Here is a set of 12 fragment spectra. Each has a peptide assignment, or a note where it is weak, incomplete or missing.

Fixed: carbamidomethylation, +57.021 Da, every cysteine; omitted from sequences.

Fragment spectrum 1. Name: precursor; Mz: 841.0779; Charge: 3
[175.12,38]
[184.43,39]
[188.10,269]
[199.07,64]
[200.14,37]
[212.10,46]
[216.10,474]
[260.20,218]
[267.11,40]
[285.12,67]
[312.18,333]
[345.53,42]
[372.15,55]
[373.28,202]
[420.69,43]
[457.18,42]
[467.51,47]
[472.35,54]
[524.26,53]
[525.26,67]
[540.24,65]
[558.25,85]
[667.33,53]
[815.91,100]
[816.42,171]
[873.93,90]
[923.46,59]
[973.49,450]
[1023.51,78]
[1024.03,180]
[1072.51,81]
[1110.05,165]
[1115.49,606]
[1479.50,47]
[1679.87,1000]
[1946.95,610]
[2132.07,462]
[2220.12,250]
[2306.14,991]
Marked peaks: y2 = 260.20; y3 = 373.28; y4 = 472.35; y13^2 = 815.91; y16^2 = 973.49; y18 = 2132.07; y19^2 = 1110.05; y20 = 2306.14; b2 = 216.10; b2-NH3 = 199.07; b3-H2O = 285.12; b4-H2O = 372.15; b6-H2O = 558.25; a2 = 188.10
Rank 1: NTSSSVTVDDENQRECNIVLLK 90%
Formula: C102H173N31O41S; Matched intensity: 47%

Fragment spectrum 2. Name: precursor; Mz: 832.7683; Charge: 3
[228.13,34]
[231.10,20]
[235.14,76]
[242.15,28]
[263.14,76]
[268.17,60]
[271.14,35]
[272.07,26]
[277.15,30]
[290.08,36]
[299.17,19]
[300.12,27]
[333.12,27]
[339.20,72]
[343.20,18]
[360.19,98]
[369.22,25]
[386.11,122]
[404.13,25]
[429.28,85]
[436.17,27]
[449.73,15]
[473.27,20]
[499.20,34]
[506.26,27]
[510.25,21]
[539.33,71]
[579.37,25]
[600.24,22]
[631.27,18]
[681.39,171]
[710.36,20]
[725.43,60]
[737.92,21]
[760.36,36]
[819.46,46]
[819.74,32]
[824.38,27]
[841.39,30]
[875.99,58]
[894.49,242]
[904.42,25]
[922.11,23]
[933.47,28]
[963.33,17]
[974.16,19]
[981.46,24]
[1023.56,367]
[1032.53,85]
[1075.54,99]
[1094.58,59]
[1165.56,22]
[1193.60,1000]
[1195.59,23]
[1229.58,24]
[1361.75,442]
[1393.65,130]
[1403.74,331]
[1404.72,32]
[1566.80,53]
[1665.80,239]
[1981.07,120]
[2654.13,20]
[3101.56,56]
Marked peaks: y4 = 429.28; y7 = 725.43; y10 = 1023.56; y11 = 1094.58; y14 = 1361.75; y14^2 = 681.39; y15^2 = 737.92; y16^2 = 819.46; y17^2 = 875.99; b2 = 290.08; b3 = 404.13; b2-H2O = 272.07; b3-H2O = 386.11; b4-H2O = 499.20; b5-H2O = 600.24; b7-H2O = 841.39; internal-GLA = 242.15; internal-IPG = 268.17; internal-PGLA = 339.20; internal-LTQ = 343.20; internal-TQIY = 506.26
Rank 1: ECNLTQIYIPGLAPSNPAQPGKK 90%
Formula: C110H178N30O34S; Matched intensity: 35%

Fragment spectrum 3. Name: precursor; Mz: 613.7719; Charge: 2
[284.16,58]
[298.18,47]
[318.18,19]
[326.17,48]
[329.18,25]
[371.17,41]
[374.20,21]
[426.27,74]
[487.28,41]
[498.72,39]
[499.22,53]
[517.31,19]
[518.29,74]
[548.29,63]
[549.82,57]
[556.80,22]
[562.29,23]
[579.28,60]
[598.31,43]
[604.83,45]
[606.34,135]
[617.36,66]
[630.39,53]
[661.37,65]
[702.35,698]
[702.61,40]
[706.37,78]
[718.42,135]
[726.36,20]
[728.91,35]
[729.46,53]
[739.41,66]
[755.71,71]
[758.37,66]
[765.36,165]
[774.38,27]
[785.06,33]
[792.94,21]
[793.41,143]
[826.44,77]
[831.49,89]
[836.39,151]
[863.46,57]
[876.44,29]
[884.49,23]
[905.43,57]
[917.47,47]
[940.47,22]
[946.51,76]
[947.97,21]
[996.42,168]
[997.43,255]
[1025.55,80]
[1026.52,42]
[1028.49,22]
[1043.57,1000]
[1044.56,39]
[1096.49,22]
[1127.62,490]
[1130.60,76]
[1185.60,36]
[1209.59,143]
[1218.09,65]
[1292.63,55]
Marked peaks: y5 = 579.28; y6 = 765.36; y7 = 836.39; y8 = 996.42; y8^2 = 498.72
Rank 1: MVCAWTAMEK 90%
Formula: C52H83N13O15S3; Matched intensity: 10%

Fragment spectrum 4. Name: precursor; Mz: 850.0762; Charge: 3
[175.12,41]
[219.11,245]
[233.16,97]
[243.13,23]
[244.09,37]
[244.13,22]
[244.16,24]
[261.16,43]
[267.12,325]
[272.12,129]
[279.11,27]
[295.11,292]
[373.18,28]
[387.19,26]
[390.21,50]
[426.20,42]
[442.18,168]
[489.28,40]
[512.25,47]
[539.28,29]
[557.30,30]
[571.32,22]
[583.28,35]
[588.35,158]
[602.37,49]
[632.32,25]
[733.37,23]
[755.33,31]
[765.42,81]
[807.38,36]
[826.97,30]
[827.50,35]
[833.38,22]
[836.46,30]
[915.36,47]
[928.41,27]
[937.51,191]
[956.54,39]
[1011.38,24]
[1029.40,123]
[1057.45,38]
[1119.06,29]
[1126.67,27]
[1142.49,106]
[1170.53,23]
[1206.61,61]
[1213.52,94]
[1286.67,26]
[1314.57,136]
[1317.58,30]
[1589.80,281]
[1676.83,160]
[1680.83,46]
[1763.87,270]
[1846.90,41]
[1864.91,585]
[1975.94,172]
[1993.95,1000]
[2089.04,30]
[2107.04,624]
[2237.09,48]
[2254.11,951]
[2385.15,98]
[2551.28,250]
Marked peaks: y1 = 175.12; y3 = 390.21; y4 = 489.28; y5 = 602.37; y6 = 765.42; y7 = 836.46; y8 = 937.51; y11 = 1206.61; y14 = 1589.80; y15 = 1676.83; y16 = 1763.87; y17 = 1864.91; y18 = 1993.95; y19 = 2107.04; y20 = 2254.11; y21 = 2385.15; b2 = 295.11; b3 = 442.18; y17-H2O = 1846.90; y18-H2O = 1975.94; y19-H2O = 2089.04; y20-NH3 = 2237.09; a2 = 267.12; internal-FI-CO = 233.16; internal-IE = 243.13; internal-FI = 261.16; internal-MF = 279.11
Rank 1: YMFIETSSP[Oxidation]RNPGDTAYLVSQR 60% / YMFIETSSPRNP[Oxidation]GDTAYLVSQR 35%

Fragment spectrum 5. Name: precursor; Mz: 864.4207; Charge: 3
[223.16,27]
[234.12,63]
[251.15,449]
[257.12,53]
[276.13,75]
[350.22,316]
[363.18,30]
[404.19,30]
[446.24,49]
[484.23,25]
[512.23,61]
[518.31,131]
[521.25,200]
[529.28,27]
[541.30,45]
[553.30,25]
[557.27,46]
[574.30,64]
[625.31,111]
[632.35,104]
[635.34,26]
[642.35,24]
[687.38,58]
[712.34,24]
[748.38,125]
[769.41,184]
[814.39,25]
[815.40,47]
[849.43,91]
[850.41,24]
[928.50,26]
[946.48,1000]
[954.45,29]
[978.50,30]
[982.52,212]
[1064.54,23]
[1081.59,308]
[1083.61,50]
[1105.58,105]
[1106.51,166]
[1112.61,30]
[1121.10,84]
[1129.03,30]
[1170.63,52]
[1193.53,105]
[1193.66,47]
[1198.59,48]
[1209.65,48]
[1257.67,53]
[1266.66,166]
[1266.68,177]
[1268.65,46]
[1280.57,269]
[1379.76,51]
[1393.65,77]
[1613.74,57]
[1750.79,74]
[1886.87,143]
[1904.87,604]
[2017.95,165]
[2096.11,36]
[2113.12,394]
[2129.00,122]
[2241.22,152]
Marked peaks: y3 = 363.18; y5 = 521.25; y7 = 748.38; y8 = 849.43; y9 = 946.48; y10 = 1106.51; y11 = 1193.53; y12 = 1280.57; y13 = 1393.65; y15 = 1613.74; y16 = 1750.79; y18 = 1904.87; y19 = 2017.95; b4 = 446.24; b5 = 574.30; b6 = 687.38; b11 = 1198.59; y18-H2O = 1886.87; y20-NH3 = 2129.00; y21-NH3^2 = 1129.03; b5-NH3 = 557.27; b15-H2O^2 = 814.39; internal-QQ = 257.12; internal-FQ = 276.13; internal-FQQ = 404.19; internal-PGHGY = 512.23
Rank 1: LGFQQLPGHGYLSSCPTNLGTGMR 99%
Formula: C112H175N33O34S2; Matched intensity: 50%

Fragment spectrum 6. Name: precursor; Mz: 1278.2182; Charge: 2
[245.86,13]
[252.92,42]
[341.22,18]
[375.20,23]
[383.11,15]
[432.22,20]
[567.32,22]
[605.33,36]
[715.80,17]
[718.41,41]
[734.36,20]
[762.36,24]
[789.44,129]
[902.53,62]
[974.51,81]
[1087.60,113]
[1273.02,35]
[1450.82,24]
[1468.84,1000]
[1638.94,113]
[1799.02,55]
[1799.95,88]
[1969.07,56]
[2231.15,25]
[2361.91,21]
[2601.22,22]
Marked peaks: y6 = 605.33; y7 = 718.41; y8 = 789.44; y9 = 902.53; y14 = 1468.84; y16 = 1638.94; y19 = 1969.07; b10 = 974.51; b11 = 1087.60; y14-H2O = 1450.82; internal-NLI = 341.22; internal-GFGL = 375.20
Rank 1: LLVGGFGLCGIPENLIIALNTSGVK 90%
Formula: C116H195N29O33S; Matched intensity: 80%

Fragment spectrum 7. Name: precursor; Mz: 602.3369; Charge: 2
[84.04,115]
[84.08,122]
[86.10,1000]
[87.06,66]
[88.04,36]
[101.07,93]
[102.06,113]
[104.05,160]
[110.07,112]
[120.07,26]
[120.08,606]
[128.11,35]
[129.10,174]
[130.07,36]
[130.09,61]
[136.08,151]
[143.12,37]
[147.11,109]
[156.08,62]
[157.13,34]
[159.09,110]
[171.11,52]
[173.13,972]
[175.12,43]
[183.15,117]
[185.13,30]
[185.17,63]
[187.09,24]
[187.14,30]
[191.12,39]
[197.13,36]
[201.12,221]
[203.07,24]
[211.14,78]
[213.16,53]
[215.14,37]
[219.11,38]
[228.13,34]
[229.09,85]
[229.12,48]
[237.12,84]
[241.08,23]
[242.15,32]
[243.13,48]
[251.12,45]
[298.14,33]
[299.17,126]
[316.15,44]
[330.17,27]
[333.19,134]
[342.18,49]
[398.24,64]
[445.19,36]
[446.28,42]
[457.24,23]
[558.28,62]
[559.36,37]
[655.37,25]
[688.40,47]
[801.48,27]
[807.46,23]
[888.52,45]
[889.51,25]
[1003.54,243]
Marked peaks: y1 = 147.11; y2 = 333.19; y3 = 446.28; y4 = 559.36; y5 = 688.40; y6 = 801.48; y7 = 888.52; y8 = 1003.54; b2 = 201.12; b3 = 316.15; y1-H2O = 129.10; y1-NH3 = 130.09; b3-H2O = 298.14; a2 = 173.13; internal-DS = 203.07; internal-LE-CO = 215.14; internal-ID = 229.12; internal-LE = 243.13; internal-SLE = 330.17; internal-DSLE = 445.19; imm. E-H2O = 84.04; imm. K-NH3 = 84.08; imm. L/I = 86.10; imm. D = 88.04; imm. E = 102.06; imm. W = 159.09
Rank 1: SIDSLELLWK 99%
Formula: C56H90N12O17; Matched intensity: 59%

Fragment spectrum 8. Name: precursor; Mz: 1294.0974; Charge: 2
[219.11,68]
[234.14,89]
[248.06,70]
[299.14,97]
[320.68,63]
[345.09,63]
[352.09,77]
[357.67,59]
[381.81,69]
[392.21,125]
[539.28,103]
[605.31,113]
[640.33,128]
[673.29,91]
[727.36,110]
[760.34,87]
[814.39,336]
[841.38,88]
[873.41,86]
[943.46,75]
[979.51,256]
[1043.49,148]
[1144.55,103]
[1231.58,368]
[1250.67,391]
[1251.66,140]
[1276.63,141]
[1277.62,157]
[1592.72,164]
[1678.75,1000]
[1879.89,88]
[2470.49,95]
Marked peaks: y2 = 234.14; y4 = 392.21; y5 = 539.28; y6 = 640.33; y7 = 727.36; y8 = 814.39; y10 = 1043.49; y11 = 1144.55; y12 = 1231.58; y16 = 1678.75; b2 = 219.11
Rank 1: AFSASASSSISSSWSTTQSSTFSASK 90%
Formula: C109H167N29O44; Matched intensity: 51%

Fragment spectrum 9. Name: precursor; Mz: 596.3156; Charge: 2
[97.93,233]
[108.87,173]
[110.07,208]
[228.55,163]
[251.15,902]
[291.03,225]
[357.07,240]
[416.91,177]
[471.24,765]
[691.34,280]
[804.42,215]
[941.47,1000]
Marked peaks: y5 = 691.34; y6 = 804.42; y7 = 941.47; y7^2 = 471.24; b2 = 251.15; imm. H = 110.07
Rank 1: LHHIMKPCR 90%
Formula: C51H86N18O11S2; Matched intensity: 74%

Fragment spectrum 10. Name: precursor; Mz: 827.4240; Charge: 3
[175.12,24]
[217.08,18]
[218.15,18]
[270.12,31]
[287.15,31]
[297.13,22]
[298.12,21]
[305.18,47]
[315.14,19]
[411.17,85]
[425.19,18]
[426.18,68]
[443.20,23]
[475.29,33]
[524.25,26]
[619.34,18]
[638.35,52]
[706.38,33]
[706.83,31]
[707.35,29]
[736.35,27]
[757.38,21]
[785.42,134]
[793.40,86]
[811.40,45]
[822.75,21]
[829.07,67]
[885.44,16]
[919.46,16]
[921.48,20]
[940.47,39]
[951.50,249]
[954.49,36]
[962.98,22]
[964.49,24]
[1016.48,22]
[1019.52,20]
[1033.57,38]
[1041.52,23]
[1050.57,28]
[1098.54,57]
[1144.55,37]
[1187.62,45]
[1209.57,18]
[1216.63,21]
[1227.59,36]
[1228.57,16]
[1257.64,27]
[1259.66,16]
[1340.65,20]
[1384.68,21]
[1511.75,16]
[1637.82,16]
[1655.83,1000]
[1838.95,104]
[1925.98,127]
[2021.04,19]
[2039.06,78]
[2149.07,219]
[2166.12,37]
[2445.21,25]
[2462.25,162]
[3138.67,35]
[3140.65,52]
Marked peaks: y1 = 175.12; y8 = 951.50; y9 = 1050.57; y10 = 1187.62; y17^2 = 919.46; y18^2 = 962.98; y19^2 = 1019.52; y20 = 2166.12; b2 = 315.14; b3 = 443.20; y18-NH3^2 = 954.49; y19-NH3 = 2021.04; y20-NH3 = 2149.07; b2-H2O = 297.13; b2-NH3 = 298.12; b3-H2O = 425.19; b3-NH3 = 426.18; b13-H2O^2 = 706.83; b13-NH3^2 = 707.35; b14-H2O = 1511.75; a2 = 287.15
Rank 1: QWQISGAVNHTAHVPNSFFAIR 90%
Formula: C113H166N34O30; Matched intensity: 26%

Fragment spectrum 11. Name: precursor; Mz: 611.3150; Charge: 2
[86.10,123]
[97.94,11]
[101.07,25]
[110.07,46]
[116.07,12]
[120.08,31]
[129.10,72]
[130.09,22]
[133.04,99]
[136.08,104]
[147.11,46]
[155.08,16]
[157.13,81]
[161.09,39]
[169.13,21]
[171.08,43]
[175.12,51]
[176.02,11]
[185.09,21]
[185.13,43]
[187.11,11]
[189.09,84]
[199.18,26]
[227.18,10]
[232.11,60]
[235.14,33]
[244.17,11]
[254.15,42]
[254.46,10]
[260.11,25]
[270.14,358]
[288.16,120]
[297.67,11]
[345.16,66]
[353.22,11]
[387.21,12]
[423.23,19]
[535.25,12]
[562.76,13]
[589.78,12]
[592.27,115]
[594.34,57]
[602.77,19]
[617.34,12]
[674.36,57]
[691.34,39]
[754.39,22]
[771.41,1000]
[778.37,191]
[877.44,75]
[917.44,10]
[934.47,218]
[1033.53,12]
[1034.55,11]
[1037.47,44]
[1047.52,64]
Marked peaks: y1 = 175.12; y5 = 617.34; y6 = 674.36; y7 = 771.41; y8 = 934.47; y9 = 1033.53; b2 = 189.09; b3 = 288.16; b10 = 1047.52; y7-NH3 = 754.39; y8-NH3 = 917.44; b2-H2O = 171.08; b3-H2O = 270.14; a2 = 161.09; internal-PG = 155.08; internal-SV = 187.11; imm. L/I = 86.10; imm. Q = 101.07; imm. Y = 136.08
Rank 1: TSVYPGSNLQR 99%
Formula: C52H84N16O18; Matched intensity: 62%

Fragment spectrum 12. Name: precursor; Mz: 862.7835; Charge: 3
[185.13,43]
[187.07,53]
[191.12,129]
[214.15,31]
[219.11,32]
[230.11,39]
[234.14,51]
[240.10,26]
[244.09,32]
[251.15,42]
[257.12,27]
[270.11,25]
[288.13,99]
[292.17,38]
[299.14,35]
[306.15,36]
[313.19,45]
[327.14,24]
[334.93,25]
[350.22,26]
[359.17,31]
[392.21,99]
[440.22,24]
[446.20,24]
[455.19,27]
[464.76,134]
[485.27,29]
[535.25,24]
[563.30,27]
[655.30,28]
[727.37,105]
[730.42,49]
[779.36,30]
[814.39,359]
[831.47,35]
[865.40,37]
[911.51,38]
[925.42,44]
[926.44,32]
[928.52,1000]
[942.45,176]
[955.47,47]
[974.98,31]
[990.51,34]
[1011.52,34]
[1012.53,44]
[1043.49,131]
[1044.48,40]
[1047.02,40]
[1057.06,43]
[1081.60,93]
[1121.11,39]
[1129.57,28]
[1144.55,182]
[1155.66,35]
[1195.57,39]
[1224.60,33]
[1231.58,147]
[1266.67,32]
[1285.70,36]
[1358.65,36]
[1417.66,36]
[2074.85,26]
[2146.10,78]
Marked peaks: y6 = 730.42; y7 = 831.47; y8 = 928.52; y8^2 = 464.76; y17 = 2146.10; b2 = 185.13; b3 = 313.19; y11-H2O = 1266.67; internal-YYL = 440.22; internal-QYY = 455.19; internal-KENI = 485.27; internal-YKEN = 535.25
Rank 1: IAQQYYLMYKENIPTSQLVQR 90%
Formula: C117H184N30O34S; Matched intensity: 34%

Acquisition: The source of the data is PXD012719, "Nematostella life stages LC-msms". Source species: Nematostella vectensis. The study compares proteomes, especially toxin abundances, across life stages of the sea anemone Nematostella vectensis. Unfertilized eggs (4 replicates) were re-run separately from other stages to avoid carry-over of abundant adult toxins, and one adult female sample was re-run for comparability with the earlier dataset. Digestion enzyme: trypsin. Instrument of acquisition: Q Exactive. These are deconvoluted peaks, so an ion of higher charge, the precursor included, can appear at its 1+ m/z.